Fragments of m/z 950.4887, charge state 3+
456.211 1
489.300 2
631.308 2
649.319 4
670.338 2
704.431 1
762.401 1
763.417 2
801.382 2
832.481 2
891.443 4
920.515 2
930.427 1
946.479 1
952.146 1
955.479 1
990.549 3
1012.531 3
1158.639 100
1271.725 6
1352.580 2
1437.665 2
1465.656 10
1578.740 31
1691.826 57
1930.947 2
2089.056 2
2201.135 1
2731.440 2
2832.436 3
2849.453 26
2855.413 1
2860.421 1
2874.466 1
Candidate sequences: {"VYEGSILEADC[Carbamidomethyl]DILIPAASEK[hydroxyisobutyryl]QLTK": "40%", "anything else": "60%"}
Assignments: 489.300 -> y4, 832.481 -> y6, 990.549 -> y8, 1158.639 -> y10, 1271.725 -> y11, 2201.135 -> y19, 649.319 -> b6, 762.401 -> b7, 891.443 -> b8, 1352.580 -> b12, 1465.656 -> b13, 1578.740 -> b14, 1691.826 -> b15, 1930.947 -> b18, 631.308 -> b6-H2O, 1437.665 -> a13, 2849.453 -> precursor, 456.211 -> int. PAASE, 670.338 -> int. PAASEK[hydroxyisobutyryl]

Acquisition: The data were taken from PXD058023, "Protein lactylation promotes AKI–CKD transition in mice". The specimen is from Mus musculus. Experimental condition: material: kidney. Digested with trypsin. Instrument used: timsTOF Pro. Multiply charged fragments may be listed at their singly charged m/z, since the data were charge-deconvoluted.